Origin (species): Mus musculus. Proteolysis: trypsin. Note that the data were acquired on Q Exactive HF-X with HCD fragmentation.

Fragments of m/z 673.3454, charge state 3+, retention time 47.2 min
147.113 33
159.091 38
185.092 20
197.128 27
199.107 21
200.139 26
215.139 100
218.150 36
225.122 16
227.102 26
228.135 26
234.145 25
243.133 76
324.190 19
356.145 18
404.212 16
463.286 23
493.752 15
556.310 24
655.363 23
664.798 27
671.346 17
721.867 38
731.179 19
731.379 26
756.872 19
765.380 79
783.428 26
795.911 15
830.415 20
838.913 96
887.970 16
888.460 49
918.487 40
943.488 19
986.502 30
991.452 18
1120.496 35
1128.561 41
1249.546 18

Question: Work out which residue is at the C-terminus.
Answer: K, lysine.

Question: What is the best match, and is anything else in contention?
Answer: ELVFSSNIGQHDLDTKSK
Probability: 99%
Also possible: nothing close

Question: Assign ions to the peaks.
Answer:
- 147.113: y1
- 200.139: int(NI-CO)
- 215.139: a2
- 225.122: b2-H2O
- 228.135: int(NI)
- 234.145: y2
- 243.133: b2
- 324.190: b3-H2O
- 463.286: y4
- 721.867: y13 2+
- 756.872: y14-NH3 2+
- 765.380: y14 2+
- 838.913: y15 2+
- 943.488: y8
- 1128.561: y10

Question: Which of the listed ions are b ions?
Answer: b2.

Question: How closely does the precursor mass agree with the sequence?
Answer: From the calculated m/z, 673.3445, an error of +1.4 ppm follows.

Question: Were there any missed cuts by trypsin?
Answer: Missed cleavage count: 1; located after K16.

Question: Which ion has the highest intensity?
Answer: The signal at m/z 215.139 is annotated a2: the first 2 residues (EL), charge 1+, minus CO.